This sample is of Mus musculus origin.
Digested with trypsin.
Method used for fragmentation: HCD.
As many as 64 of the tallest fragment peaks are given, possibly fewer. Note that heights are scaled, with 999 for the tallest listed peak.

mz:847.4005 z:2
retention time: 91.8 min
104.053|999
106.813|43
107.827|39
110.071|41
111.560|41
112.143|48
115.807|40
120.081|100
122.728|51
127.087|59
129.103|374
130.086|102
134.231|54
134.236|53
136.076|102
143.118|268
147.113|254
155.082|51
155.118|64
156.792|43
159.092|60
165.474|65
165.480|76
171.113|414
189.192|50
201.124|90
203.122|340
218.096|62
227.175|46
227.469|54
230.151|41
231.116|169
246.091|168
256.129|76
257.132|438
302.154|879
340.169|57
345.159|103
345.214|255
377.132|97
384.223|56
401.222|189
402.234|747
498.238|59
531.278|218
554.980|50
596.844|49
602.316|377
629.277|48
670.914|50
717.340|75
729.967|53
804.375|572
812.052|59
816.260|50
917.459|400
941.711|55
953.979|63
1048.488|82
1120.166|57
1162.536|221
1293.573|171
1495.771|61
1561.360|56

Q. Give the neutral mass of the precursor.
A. Neutral mass: 1692.786 Da; formula: (m/z − 1.00728) × 2.

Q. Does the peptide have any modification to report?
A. No, nothing to report.

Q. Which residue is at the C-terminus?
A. The residue is lysine (K).

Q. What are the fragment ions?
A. 104.053 = Imm-M, 302.154 = b(3), 402.234 = y(4), 804.375 = y(8), 171.113 = b(2), 917.459 = y(9), 602.316 = y(6), 129.103 = y(1)-18, 203.122 = internal MV-28, 143.118 = a(2), 345.214 = y(3), 147.113 = y(1), 1162.536 = y(11), 531.278 = y(5), 401.222 = b(4), 1293.573 = y(12), 231.116 = internal MV, 246.091 = internal MN, 345.159 = internal VMN, 130.086 = y(1)-17, 377.132 = internal MNM, 201.124 = internal IS, 256.129 = internal GPT, 717.340 = y(7), 218.096 = internal MN-28, 127.087 = internal GP-28, 384.223 = y(4)-18, 155.082 = internal GP, 629.277 = b(6)-17, 230.151 = y(2)-18

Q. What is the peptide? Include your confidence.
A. GLMVMNMISDAEGPTK
Assignment confidence: 99%